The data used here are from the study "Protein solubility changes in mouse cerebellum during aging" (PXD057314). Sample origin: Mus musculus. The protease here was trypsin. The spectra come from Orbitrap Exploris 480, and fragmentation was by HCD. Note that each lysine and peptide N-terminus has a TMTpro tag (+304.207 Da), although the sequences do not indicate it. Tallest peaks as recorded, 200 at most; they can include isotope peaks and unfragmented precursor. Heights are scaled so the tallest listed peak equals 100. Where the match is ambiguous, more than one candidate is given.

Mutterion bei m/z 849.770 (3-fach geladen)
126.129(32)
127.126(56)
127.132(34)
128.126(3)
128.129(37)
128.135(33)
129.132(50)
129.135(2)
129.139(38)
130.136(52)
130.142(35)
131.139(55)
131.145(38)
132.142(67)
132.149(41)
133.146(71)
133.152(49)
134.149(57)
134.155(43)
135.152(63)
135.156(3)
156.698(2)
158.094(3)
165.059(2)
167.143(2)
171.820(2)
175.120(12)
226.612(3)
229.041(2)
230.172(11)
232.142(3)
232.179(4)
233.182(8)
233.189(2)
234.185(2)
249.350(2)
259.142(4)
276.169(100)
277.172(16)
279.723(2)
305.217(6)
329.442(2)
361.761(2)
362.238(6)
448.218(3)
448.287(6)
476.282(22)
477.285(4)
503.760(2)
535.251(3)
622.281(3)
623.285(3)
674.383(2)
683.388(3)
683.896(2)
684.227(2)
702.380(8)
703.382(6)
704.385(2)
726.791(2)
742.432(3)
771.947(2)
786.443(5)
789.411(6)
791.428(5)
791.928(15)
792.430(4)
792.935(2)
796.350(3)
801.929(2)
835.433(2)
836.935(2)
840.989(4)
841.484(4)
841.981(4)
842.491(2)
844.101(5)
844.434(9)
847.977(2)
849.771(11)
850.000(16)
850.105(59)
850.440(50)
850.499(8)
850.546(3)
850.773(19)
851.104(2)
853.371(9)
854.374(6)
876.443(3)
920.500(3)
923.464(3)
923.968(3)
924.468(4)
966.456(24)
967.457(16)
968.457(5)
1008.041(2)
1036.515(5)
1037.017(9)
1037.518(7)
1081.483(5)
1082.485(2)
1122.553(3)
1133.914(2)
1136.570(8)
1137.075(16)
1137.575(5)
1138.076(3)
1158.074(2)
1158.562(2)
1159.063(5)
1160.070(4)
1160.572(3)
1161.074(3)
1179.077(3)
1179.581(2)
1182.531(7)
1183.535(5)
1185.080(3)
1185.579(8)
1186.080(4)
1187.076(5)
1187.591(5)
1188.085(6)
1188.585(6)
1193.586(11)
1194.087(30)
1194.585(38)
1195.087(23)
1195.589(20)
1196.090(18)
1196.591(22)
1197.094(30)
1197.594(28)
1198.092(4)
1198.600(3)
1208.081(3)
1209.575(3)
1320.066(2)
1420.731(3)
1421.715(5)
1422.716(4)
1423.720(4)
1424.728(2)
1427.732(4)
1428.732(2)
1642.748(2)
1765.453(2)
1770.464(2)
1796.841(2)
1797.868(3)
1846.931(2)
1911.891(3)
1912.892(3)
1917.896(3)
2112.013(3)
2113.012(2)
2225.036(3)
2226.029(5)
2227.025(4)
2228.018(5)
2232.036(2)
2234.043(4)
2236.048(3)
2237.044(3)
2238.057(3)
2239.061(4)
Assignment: GNPESSGKTDLGSSSSGDTR 99%
PTMs: only the fixed ones
Elemental formula: C90[13C]14H173N27[15N]4O42
Calculated mass: 2546.2705 Da
Intensity explained: 66%
Bonds covered: 15 of 19
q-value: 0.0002
Organism: Mus musculus
Measured neutral mass: 2546.288 Da
Peaks accounted for:
175.120: y1
276.169: y2
448.218: y4
535.251: y5
622.281: y6
796.350: y8
853.371: y9
966.456: y10
1081.483: y11
1182.531: y12
923.464: y16^2
1036.515: y18^2
362.238: b1
476.282: b2
702.380: b4
789.411: b5
876.443: b6
683.388: b8^2
791.428: b10^2
847.977: b11^2
1136.570: b18^2
158.094: y1-17
259.142: y2-17
674.383: b8-18^2
448.287: a2
844.101: prec-17^3
849.771: prec^3
305.217: tag ion
126.129: reporter ion
127.126: reporter ion
127.132: reporter ion
128.126: reporter ion
128.129: reporter ion
128.135: reporter ion
129.132: reporter ion
129.135: reporter ion
129.139: reporter ion
130.136: reporter ion
130.142: reporter ion
131.139: reporter ion
131.145: reporter ion
132.142: reporter ion
132.149: reporter ion
133.146: reporter ion
133.152: reporter ion
134.149: reporter ion
134.155: reporter ion
135.152: reporter ion
135.156: reporter ion
277.172: y2 isotope
477.285: b2 isotope
683.896: b8^2 isotope
703.382: b4 isotope
704.385: b4 2nd isotope
844.434: prec-17^3 isotope
854.374: y9 isotope
923.968: y16^2 isotope
924.468: y16^2 2nd isotope
967.457: y10 isotope
968.457: y10 2nd isotope
1037.017: y18^2 isotope
1037.518: y18^2 2nd isotope
1082.485: y11 isotope
1137.075: b18^2 isotope
1137.575: b18^2 2nd isotope
1138.076: b18^2 3rd isotope
1183.535: y12 isotope